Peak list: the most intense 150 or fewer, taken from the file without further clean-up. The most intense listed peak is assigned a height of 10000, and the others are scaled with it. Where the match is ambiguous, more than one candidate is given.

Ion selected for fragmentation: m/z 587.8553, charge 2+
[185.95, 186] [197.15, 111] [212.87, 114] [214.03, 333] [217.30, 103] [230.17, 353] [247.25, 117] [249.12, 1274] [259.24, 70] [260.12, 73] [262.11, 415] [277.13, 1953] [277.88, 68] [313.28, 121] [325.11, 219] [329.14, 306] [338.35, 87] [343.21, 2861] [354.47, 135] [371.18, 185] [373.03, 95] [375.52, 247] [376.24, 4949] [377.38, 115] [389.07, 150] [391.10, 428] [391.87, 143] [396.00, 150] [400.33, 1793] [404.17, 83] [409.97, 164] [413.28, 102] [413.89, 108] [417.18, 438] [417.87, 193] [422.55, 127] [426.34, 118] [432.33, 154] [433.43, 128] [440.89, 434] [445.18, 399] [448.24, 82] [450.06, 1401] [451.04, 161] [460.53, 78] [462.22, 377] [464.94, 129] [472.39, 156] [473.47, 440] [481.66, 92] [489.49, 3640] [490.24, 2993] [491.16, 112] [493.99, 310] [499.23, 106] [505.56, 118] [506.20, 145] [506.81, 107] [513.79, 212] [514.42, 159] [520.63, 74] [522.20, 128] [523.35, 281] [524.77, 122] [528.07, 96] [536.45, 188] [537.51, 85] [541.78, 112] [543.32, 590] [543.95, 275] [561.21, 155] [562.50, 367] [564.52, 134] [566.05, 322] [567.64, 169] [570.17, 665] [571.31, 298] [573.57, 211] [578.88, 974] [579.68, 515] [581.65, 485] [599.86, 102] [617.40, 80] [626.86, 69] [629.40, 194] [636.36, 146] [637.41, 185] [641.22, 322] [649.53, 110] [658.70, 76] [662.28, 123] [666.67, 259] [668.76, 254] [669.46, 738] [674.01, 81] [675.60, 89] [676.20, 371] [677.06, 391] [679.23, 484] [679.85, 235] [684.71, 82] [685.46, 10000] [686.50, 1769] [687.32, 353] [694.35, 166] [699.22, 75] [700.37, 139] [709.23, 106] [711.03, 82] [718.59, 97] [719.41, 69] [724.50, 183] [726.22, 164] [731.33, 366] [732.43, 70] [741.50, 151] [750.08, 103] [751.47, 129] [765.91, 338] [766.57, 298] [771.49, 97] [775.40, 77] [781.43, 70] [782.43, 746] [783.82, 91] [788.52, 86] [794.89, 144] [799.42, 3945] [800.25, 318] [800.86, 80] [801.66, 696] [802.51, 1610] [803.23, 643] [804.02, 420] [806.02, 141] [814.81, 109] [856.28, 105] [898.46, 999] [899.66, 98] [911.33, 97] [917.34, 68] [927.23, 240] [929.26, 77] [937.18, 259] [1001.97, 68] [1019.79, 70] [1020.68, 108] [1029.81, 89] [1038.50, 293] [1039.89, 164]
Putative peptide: FEVNPVLK[TMT6plex] - 99%
Chemical formula: C53[13C]4H92N11[15N]O14 | Matched intensity: 59% | Bonds covered: 5 of 7 | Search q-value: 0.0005 | Species: Mus musculus | Measured neutral mass: 1173.696 Da | Residues whose order the peaks leave open: F1-E2, P5-V6
Fragment annotation:
685.46  y4
376.24  y1
799.42  b7 or y5
489.49  y2
490.24  b4
343.21  y4^2
277.13  b2
400.33  y5^2
686.50  y4 isotope
450.06  y6^2
249.12  a2
898.46  y6
578.88  parent-H2O^2
570.17  b5-NH3
462.22  a4
377.38  y1 isotope
491.16  b4 isotope

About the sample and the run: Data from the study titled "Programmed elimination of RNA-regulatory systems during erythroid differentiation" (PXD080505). Species listed for the study: Homo sapiens and Mus musculus. The study asks how the CTLH (GID) ubiquitin ligase complex, directed by YPEL5, eliminates RNA-regulatory proteins during late erythropoiesis. These runs are the 12 basic reversed-phase fractions of one TMT-multiplexed proteomics experiment on sorted blood reticulocytes, apparently comparing mice deficient in UBE2H or MAEA (CTLH pathway components) with controls. Sorted reticulocytes lysed in urea, reduced/alkylated, chloroform-methanol precipitated, Trypsin/LysC digested, TMT labeled, pooled, basic pH reversed-phase fractionated (12 fractions), nanoLC on Accucore C18, Orbitrap Lumos/Ascend with FAIMS in SPS-MS3 mode. Experimental condition: material: sorted blood reticulocytes; method: TMT multiplexed, SPS-MS3 with FAIMS; fraction: BPRP fraction 03. Protease used: trypsin. Fragmentation technique: CID. Fragment m/z values are accurate only to about 0.5.